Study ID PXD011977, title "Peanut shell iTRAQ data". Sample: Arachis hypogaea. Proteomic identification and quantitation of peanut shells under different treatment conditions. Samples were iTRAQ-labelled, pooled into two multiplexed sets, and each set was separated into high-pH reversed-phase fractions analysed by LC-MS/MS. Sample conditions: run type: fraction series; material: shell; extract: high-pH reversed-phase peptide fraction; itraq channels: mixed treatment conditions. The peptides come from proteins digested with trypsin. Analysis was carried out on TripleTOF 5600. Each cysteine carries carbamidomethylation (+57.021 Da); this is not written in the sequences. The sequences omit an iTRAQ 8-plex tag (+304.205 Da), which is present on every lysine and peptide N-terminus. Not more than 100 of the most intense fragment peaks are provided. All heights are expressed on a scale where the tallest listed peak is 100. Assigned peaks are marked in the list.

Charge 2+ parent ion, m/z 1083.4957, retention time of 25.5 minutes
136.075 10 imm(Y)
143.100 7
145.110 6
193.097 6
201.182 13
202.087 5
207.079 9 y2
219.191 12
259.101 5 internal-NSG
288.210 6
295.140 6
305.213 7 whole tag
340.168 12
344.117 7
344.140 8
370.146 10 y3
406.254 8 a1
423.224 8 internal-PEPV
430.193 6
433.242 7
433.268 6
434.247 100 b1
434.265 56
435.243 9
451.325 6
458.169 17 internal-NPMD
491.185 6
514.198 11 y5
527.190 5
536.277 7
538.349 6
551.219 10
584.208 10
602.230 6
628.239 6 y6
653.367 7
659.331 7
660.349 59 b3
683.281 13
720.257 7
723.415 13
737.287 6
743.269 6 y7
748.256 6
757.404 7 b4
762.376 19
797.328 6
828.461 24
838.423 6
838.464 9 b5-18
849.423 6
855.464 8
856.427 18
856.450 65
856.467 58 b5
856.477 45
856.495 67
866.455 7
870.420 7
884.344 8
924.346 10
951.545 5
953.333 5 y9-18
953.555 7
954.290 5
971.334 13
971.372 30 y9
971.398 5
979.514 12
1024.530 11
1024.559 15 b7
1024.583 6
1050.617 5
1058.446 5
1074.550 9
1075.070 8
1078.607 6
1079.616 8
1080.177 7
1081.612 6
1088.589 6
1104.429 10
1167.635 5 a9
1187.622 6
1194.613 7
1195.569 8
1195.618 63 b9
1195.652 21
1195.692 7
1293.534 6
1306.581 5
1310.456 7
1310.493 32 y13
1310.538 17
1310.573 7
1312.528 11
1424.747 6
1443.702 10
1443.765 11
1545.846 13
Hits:
1) EPEPVPAGNPMDNSGYGM (confident, 99%)
PTMs: only the fixed ones; Elemental formula: C85[13C]7H140N23[15N]O32S2; Backbone bonds with an ion: 11 of 17; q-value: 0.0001